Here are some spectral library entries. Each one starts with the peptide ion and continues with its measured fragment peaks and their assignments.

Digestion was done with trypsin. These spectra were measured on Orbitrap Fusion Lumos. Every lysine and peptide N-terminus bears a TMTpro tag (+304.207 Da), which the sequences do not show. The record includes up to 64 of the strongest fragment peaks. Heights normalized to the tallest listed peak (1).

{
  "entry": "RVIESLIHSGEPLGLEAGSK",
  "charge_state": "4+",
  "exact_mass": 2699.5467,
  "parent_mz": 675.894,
  "msms": [[120.0804, 0.186], [200.1026, 0.035], [211.1436, 0.039, "internal PL"], [226.8213, 0.405], [230.1697, 0.037], [233.1803, 0.078], [257.1237, 0.052], [268.1645, 0.118, "internal PLG"], [269.6793, 0.032, "y2++"], [276.1333, 0.135], [301.1136, 0.048], [305.2136, 0.080, "cleaved tag"], [308.7210, 0.047], [353.2533, 0.052], [372.1506, 0.099], [381.2495, 0.047, "internal PLGL"], [382.2548, 0.211], [388.2875, 0.094], [389.2183, 0.044], [404.2825, 0.178], [446.2843, 0.152], [451.3190, 1.000, "y1+"], [460.2724, 0.122], [466.6129, 0.107], [481.8020, 0.201], [499.9603, 0.206], [503.3510, 0.391], [509.2918, 0.980, "b11+++"], [541.6424, 0.602, "b12+++"], [550.3873, 0.485], [558.3568, 0.310, "b7++"], [595.3719, 0.650, "y3+"], [598.3439, 0.439, "b14+++"], [616.4338, 0.809], [621.4247, 0.404], [626.8867, 0.252, "b8++"], [666.4088, 0.471, "y4+"], [692.4621, 0.139], [703.3942, 0.085], [749.4371, 0.172], [763.4333, 0.833, "b11++"], [763.5058, 0.260], [777.4376, 0.102, "y5-H2O+"], [795.4501, 0.238, "y5+"], [806.5028, 0.187], [811.9645, 0.091, "b12++"], [854.5038, 0.059], [883.0145, 0.061], [891.5599, 0.196], [897.0116, 0.223, "b14++"], [908.5345, 0.052, "y6+"], [933.9683, 0.036], [962.5953, 0.176], [965.5646, 0.083, "y7+"], [966.5561, 0.034], [992.5713, 0.050], [993.5705, 0.079], [1002.6268, 0.086, "b6+"], [1018.5758, 0.040], [1033.6348, 0.113], [1087.7081, 0.087, "a7+"], [1115.7062, 0.171, "b7+"], [1148.6560, 0.037], [1526.8677, 0.030]]
}
P(correct): 0.98